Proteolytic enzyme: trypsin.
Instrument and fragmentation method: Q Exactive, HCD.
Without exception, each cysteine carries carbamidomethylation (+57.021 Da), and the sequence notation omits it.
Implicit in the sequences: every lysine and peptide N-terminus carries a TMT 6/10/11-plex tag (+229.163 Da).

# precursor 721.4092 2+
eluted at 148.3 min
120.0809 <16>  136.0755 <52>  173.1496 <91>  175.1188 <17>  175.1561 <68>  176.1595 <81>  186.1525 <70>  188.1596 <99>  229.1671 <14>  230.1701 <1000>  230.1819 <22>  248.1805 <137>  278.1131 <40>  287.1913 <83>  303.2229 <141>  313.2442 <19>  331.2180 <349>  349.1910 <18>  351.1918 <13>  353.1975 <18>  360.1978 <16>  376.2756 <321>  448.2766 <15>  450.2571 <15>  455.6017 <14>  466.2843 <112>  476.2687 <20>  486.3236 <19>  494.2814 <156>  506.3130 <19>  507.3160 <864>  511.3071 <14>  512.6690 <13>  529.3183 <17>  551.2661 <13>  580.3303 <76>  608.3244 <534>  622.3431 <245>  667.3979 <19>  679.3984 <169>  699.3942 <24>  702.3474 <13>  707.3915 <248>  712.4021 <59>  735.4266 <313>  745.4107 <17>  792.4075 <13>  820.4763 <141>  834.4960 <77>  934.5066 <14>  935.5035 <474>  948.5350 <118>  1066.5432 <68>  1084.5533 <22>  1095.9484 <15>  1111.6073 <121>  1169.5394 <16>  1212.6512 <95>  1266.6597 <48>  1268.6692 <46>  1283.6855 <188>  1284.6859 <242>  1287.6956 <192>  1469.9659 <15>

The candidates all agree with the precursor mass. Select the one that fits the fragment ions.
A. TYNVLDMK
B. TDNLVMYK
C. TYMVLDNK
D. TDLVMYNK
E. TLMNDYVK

Option A.

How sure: almost certain, 99%
Peak identities: 376.2756 = y1; 507.3160 = y2; 622.3431 = y3; 735.4266 = y4; 834.4960 = y5; 948.5350 = y6; 1111.6073 = y7; 331.2180 = b1; 494.2814 = b2; 608.3244 = b3; 707.3915 = b4; 820.4763 = b5; 935.5035 = b6; 1066.5432 = b7; 476.2687 = b2-H2O; 303.2229 = a1; 466.2843 = a2; 580.3303 = a3; 679.3984 = a4; 712.4021 = precursor-H2O 2+; 278.1131 = internal YN; 136.0755 = imm(Y); 230.1701 = cleaved tag